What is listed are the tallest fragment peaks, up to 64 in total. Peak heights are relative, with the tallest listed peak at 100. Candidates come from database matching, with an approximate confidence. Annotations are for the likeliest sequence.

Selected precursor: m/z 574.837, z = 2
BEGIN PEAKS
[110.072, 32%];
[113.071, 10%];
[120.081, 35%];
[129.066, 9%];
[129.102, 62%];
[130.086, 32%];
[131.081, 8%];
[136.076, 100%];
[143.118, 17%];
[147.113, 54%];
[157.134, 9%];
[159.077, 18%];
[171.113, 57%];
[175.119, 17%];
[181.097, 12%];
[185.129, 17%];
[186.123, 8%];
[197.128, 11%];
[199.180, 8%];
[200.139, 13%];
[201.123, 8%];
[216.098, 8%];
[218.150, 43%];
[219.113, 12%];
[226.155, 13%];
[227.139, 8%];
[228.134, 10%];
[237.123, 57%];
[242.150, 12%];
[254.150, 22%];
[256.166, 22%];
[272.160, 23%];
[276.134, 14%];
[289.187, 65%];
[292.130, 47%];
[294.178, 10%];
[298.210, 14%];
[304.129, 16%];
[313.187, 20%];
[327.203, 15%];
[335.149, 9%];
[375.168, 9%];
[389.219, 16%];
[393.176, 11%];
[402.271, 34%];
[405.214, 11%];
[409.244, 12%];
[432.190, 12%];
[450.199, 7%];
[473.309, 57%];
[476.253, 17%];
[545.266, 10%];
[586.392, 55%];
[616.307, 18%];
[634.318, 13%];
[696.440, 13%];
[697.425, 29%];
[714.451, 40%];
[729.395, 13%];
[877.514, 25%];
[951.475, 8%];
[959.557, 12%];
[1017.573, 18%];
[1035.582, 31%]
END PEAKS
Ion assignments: 147.113 (y1) | 218.150 (y2) | 289.187 (y3) | 402.271 (y4) | 473.309 (y5) | 586.392 (y6) | 714.451 (y7) | 877.514 (y8) | 1035.582 (y10) | 171.113 (b2) | 272.160 (b3) | 129.102 (y1-H2O) | 130.086 (y1-NH3) | 200.139 (y2-H2O) | 201.123 (y2-NH3) | 697.425 (y7-NH3) | 1017.573 (y10-H2O) | 254.150 (b3-H2O) | 729.395 (b7-H2O) | 143.118 (a2) | 131.081 (int(GT-CO)) | 157.134 (int(IA-CO)) | 159.077 (int(GT)) | 185.129 (int(IA)) | 242.150 (int(QI)) | 256.166 (int(AIA)) | 292.130 (int(YQ)) | 298.210 (int(IAI)) | 313.187 (int(QIA)) | 327.203 (int(AIAA)) | 375.168 (int(TYQ-H2O)) | 393.176 (int(TYQ)) | 405.214 (int(YQI)) | 450.199 (int(GTYQ)) | 476.253 (int(YQIA)) | 136.076 (immonium Y)
Shortlist:
1) IGTYQIAIAAK (99%)
Mods: none | Formula: C53H89N13O15 | Matched intensity: 71% | Bonds covered: 10 of 10 | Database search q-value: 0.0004 | Source protein: Methylthioribose-1-phosphate isomerase (LOC118268621, A0A9R0ECL9) | Location: 258-268 | Protein's organism: Spodoptera frugiperda | Precursor neutral mass: 1147.659 Da

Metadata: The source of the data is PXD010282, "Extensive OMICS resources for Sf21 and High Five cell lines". Organisms in this study: Spodoptera frugiperda and Trichoplusia ni. Proteolytic enzyme: trypsin. Peaks come from MaxQuant's processed lists, in which most multiply charged fragments are given as 1+.